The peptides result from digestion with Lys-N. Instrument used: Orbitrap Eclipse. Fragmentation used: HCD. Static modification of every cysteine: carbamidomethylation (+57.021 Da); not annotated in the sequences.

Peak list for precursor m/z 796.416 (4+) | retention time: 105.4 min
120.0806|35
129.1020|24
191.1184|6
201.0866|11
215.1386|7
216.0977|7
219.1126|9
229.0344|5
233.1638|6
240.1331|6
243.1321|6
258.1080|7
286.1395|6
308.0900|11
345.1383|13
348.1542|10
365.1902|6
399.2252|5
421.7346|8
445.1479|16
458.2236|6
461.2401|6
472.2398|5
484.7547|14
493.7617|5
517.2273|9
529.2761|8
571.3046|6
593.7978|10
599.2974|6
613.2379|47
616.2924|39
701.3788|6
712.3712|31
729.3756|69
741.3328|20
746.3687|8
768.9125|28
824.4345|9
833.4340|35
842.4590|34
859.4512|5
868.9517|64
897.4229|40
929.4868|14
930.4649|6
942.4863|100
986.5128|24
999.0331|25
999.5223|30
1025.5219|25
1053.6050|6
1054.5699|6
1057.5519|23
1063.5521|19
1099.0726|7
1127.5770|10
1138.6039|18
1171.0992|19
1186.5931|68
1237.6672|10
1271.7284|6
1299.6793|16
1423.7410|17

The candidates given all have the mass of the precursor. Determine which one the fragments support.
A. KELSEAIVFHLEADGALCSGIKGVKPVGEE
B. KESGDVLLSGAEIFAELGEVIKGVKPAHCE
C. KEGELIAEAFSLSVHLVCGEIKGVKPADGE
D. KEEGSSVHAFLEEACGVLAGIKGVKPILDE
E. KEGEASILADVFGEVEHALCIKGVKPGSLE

Answer: B

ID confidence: 0.99
Labelled peaks:
- y2, 308.0900
- y3, 445.1479
- y5, 613.2379
- y6, 741.3328
- y8, 897.4229
- y9, 1025.5219
- y10, 1138.6039
- y11, 1237.6672
- y13, 1423.7410
- y13^2, 712.3712
- y14^2, 768.9125
- y15^2, 833.4340
- y16^2, 868.9517
- y17^2, 942.4863
- y18^2, 999.0331
- y19^2, 1063.5521
- y20^2, 1099.0726
- y21^2, 1127.5770
- y22^2, 1171.0992
- b5, 517.2273
- b6, 616.2924
- b7, 729.3756
- b7^2, 365.1902
- b8, 842.4590
- b8^2, 421.7346
- b9, 929.4868
- b10, 986.5128
- b10^2, 493.7617
- b11, 1057.5519
- b11^2, 529.2761
- b12, 1186.5931
- b12^2, 593.7978
- b13, 1299.6793
- y15-H2O^2, 824.4345
- b2-H2O, 240.1331
- b10-H2O^2, 484.7547
- a7, 701.3788
- internal-FA-CO, 191.1184
- internal-AE, 201.0866
- internal-EI-CO, 215.1386
- internal-SGA, 216.0977
- internal-FA, 219.1126
- internal-EI, 243.1321
- internal-GAE, 258.1080
- internal-GEV, 286.1395
- internal-SGAE, 345.1383
- internal-FAE, 348.1542
- internal-LGEV, 399.2252
- internal-AEIF, 461.2401
- immonium F, 120.0806